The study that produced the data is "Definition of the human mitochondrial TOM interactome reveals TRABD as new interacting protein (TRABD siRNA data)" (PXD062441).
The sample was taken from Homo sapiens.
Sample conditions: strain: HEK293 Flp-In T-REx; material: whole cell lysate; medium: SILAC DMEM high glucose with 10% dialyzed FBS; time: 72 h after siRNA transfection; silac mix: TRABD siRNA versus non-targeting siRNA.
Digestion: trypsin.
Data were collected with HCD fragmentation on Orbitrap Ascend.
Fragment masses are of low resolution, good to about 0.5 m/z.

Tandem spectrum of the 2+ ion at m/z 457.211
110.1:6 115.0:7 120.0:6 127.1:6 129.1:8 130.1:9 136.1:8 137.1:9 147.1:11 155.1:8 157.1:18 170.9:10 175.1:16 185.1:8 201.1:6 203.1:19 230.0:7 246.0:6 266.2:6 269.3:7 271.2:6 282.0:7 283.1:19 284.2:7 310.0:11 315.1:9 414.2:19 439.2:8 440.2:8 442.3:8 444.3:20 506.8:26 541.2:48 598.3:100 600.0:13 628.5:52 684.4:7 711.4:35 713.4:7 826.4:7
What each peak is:
155.1	y1 +K[Label:13C(6)15N(2)]
284.2	y2 +E
444.3	y3 +C[Carbamidomethyl]
541.2	y4 +P
271.2	y4²⁺
598.3	y5 +G
711.4	y6 +L
826.4	y7 +D
203.1	b2 +SD
137.1	y1-H2O
266.2	y2-H2O
185.1	b2-H2O
175.1	a2
442.3	a5
Peptide call: SDLGPC[Carbamidomethyl]EK[Label:13C(6)15N(2)]
Probability correct: 0.99
Modified residues: carbamidomethylation on C6 and a heavy SILAC label on K8
Formula: C30[13C]6H60N8[15N]2O15S
Calculated mass: 912.4102 Da
Matched intensity: 50%
Protein match: Luc7-like protein 3 (LUC7L3, O95232)
Location: 53-60
Species: Homo sapiens